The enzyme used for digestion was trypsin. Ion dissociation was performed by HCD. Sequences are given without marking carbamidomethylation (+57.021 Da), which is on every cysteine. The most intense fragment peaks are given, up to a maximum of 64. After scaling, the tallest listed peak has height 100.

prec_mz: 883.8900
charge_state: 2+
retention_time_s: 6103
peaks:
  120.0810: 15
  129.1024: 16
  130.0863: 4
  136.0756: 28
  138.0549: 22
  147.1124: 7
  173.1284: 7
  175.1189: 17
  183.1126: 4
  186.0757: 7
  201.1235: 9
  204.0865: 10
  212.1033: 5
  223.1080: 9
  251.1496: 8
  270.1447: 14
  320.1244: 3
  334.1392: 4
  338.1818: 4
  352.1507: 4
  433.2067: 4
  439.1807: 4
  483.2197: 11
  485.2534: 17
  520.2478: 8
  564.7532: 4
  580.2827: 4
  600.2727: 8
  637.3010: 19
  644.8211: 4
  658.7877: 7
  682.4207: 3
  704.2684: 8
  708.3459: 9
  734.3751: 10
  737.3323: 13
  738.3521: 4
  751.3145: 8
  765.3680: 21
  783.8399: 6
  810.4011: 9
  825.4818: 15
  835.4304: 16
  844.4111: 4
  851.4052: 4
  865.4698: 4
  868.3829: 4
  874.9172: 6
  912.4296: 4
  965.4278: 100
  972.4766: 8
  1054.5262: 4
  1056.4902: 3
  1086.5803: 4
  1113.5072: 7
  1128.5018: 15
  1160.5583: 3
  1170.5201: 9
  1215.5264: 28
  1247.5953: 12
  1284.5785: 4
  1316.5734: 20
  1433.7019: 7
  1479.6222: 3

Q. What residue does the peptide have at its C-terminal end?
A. Arginine [R].

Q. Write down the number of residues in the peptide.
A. Length: 14 residues.

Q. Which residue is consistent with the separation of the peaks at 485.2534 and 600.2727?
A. The gap equals 115.0193 and corresponds to aspartate (D), which has a residue mass of 115.0269.

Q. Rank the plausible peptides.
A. ISSYTSYPMHDFYR
Confidence: very strong

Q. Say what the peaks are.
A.
mz,ion
120.08,immonium F
136.08,immonium Y
173.13,a2
175.12,y1
183.11,b2-H2O
201.12,b2
270.14,b3-H2O
334.14,int. SYT-H2O
338.18,y2
352.15,int. SYT
433.21,b4-H2O
439.18,int. SSYT
483.22,y7(2+)
485.25,y3
564.75,y8(2+)
600.27,y4
658.79,y10(2+)
737.33,y5
783.84,y12(2+)
868.38,y6
965.43,y7
1128.50,y8
1215.53,y9
1316.57,y10
1479.62,y11